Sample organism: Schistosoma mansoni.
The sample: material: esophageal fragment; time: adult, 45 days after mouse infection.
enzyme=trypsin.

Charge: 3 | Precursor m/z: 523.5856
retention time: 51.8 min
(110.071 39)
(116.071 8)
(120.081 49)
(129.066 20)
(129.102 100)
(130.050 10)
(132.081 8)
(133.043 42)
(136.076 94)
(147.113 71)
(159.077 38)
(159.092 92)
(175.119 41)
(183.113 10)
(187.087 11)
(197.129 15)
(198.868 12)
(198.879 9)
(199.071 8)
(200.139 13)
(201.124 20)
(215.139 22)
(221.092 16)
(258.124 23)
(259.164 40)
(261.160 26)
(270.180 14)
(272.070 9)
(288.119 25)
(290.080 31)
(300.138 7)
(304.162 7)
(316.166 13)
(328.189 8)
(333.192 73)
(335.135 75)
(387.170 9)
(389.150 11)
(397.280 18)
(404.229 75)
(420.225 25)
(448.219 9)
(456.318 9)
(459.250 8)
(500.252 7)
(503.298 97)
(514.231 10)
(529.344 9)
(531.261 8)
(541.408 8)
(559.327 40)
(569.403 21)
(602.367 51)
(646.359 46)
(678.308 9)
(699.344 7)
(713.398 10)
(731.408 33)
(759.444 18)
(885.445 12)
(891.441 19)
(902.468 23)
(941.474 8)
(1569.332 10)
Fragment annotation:
mz,ion
147.11,y1 +K
333.19,y2 +W
404.23,y3 +A
503.30,y4 +V
602.37,y5 +V
731.41,y6 +E
891.44,y7 +C(cam)
221.09,b2 +YG
335.14,b3 +N
448.22,b4 +I
678.31,b6 +TE
129.10,y1-H2O
316.17,y2-NH3
713.40,y6-H2O
531.26,b5-H2O
420.23,a4
197.13,internal-IT-H2O
215.14,internal-IT
258.12,internal-AW
270.18,internal-VVA
272.07,internal-EC(cam)-H2O
290.08,internal-EC(cam)
328.19,internal-EVV
389.15,internal-C(cam)EV
133.04,immonium C(cam)
136.08,immonium Y
159.09,immonium W
Candidate: YGNITEC(cam)EVVAWK
Match confidence: very high, 99%
Modifications: carbamidomethylation on C7
Elemental formula: C70H105N17O22S
Precursor mass error: +0.6 ppm
Share of listed intensity explained: 61%
Protein match: Putative heterogeneous nuclear ribonucleoprotein (A0A3Q0KG14)
Protein's organism: Schistosoma mansoni
Residues whose order the peaks leave open: Y1-G2, T5-E6
Further peaks fit a co-eluting peptide: KLTLLVGSNDQLIR (3+), giving y1 175.12, b4 456.32, y4 529.34, b5 569.40, y8 902.47